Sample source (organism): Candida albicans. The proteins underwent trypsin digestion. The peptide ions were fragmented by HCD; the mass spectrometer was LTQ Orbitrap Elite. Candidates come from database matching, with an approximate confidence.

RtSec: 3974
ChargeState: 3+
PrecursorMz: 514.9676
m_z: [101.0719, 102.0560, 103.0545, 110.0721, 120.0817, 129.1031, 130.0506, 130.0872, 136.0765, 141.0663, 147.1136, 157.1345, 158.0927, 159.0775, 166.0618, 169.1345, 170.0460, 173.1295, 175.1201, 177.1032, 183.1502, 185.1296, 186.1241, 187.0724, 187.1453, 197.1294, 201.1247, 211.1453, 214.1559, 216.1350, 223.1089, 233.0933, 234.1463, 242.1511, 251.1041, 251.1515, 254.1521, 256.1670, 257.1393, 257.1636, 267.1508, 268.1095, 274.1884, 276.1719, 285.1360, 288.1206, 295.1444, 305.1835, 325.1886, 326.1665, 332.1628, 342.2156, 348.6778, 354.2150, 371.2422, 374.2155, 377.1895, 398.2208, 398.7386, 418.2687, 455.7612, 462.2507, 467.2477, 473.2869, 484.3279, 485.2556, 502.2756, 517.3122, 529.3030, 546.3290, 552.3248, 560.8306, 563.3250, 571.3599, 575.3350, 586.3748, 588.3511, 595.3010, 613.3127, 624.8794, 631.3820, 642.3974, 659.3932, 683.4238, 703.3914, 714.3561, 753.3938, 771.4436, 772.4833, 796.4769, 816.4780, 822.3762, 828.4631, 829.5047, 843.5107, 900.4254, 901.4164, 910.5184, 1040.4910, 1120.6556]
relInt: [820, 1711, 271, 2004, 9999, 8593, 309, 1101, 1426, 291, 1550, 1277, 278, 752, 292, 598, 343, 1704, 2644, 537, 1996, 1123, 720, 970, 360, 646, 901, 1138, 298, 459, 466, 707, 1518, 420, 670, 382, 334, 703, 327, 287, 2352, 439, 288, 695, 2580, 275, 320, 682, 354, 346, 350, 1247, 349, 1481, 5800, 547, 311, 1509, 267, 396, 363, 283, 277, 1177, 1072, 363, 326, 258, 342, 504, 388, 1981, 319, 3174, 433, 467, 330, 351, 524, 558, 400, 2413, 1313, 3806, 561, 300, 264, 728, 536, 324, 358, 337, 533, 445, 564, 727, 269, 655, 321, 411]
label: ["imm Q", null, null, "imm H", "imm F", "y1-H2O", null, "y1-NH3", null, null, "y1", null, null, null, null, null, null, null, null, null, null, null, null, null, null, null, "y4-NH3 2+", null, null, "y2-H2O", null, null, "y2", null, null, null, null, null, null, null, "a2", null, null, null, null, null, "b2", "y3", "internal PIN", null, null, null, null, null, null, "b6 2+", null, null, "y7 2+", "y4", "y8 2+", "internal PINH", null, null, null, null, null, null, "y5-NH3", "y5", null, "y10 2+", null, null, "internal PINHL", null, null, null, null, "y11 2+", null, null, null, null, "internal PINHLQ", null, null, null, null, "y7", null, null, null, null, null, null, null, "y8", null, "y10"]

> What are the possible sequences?
FFKPINHLQLASK
ID confidence: confident
Probable co-eluting peptide: FHLSQTGEASIPVR, charge 3, m/z 514.61; its peaks: y1 (175.1201); y2 (274.1884); b2 (285.1360); y3 (371.2422); b3 (398.2208); y4 (484.3279); b4 (485.2556); y5 (571.3599); b5 (613.3127); y6 (642.3974); y7 (771.4436); y8 (828.4631); b8 (900.4254)